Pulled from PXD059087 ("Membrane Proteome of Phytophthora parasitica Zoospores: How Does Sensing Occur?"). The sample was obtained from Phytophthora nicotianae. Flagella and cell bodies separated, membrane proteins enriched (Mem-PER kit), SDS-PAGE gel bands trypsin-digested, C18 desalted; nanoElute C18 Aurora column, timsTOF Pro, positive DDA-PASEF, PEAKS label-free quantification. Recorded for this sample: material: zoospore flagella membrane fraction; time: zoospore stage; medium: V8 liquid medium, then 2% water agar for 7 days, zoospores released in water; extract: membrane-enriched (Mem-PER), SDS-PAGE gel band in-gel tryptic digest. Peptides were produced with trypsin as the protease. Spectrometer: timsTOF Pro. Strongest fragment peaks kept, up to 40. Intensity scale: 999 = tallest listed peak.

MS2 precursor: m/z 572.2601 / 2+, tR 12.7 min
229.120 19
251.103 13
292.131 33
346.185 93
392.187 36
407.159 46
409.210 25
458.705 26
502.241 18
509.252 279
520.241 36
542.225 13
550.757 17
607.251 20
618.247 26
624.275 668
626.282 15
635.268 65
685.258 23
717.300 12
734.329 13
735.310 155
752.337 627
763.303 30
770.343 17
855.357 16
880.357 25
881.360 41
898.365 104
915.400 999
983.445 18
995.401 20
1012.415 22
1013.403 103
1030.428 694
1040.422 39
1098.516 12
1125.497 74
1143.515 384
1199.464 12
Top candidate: IDYQDYGNR (0.99)
Elemental formula: C49H70N14O18; Calculated mass: 1142.4993 Da; Matched intensity: 91%; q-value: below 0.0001; Observed mass: 1142.506 Da
Peaks accounted for:
229.120 19 b2
251.103 13 unassigned
292.131 33 int YQ
346.185 93 y3
392.187 36 b3
407.159 46 int DYQ
409.210 25 unassigned
458.705 26 unassigned
502.241 18 unassigned
509.252 279 y4
520.241 36 b4
542.225 13 unassigned
550.757 17 unassigned
607.251 20 y5-17
618.247 26 b5-17
624.275 668 y5
626.282 15 unassigned
635.268 65 b5
685.258 23 unassigned
717.300 12 unassigned
734.329 13 y6-18
735.310 155 y6-17
752.337 627 y6
763.303 30 unassigned
770.343 17 unassigned
855.357 16 b7
880.357 25 unassigned
881.360 41 unassigned
898.365 104 y7-17
915.400 999 y7
983.445 18 unassigned
995.401 20 unassigned
1012.415 22 y8-18
1013.403 103 y8-17
1030.428 694 y8
1040.422 39 unassigned
1098.516 12 unassigned
1125.497 74 unassigned
1143.515 384 prec
1199.464 12 unassigned